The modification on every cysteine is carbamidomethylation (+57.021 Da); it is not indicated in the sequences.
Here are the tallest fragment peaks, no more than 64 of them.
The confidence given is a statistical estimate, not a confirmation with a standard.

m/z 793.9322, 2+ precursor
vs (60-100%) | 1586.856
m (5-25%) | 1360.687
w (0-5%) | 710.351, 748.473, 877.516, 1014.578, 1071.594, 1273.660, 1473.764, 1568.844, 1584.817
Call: LISSDGHEFIVK[hydroxyisobutyryl]R (0.85)
Modifications: hydroxyisobutyrylation on K12 | Chemical formula: C71H115N19O22 | Calculated mass: 1585.8464 Da | Precursor mass error: +2.2 ppm | Backbone bonds with an ion: 7 of 12 | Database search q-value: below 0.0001 | Species: Mus musculus | Order not shown by the fragments: S4-D5, F9-R13
Matched peaks:
ion	m/z
y5+	748.47
y6+	877.52
y7+	1014.58
y8+	1071.59
y10+	1273.66
y11+	1360.69
y12+	1473.76
b7+	710.35
parent+	1586.86

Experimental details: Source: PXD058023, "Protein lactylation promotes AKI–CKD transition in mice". Source species: Mus musculus. Sample details: material: kidney. Protein digestion was performed with trypsin. Measurements were performed with timsTOF Pro as the instrument. Note that fragments of known charge are reported as if singly charged.